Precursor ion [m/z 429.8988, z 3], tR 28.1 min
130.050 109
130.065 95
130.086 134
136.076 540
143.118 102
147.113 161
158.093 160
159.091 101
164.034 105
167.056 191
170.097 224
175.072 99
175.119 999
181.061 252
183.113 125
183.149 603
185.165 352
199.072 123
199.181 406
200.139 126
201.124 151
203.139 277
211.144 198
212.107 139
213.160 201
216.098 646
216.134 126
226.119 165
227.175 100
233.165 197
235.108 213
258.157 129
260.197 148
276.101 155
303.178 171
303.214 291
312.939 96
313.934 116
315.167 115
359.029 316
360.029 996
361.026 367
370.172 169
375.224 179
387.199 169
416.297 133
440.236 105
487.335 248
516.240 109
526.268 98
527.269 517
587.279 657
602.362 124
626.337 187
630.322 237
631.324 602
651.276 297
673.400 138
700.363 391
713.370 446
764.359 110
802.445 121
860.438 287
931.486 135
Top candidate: SQVLFSVSHGAR - 99%
Formula: C56H90N18O17
Mass error: +1.1 ppm
Intensity explained: 25%
Cleavages seen: 9 of 11
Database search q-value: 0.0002
Protein's organism: Equus caballus
Order not fixed by the main ion series: S1-Q2, G10-A11
Peak assignments: y1-NH3 = 158.093 | y1 = 175.119 | b2-NH3 = 199.072 | y4-NH3++ = 212.107 | b2 = 216.098 | y3 = 303.178 | b3 = 315.167 | y4 = 440.236 | y5 = 527.269 | y6 = 626.337 | y7 = 713.370 | y8 = 860.438

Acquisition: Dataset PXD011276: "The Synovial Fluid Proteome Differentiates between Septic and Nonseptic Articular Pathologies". In terms of species, the sample is from Equus caballus. Sample details: material: synovial fluid; health: osteoarthritis; extract: ProteoMiner low-abundance protein enrichment, on-bead tryptic digest. Protein cleavage by trypsin. Mass spectrometer used: Q Exactive.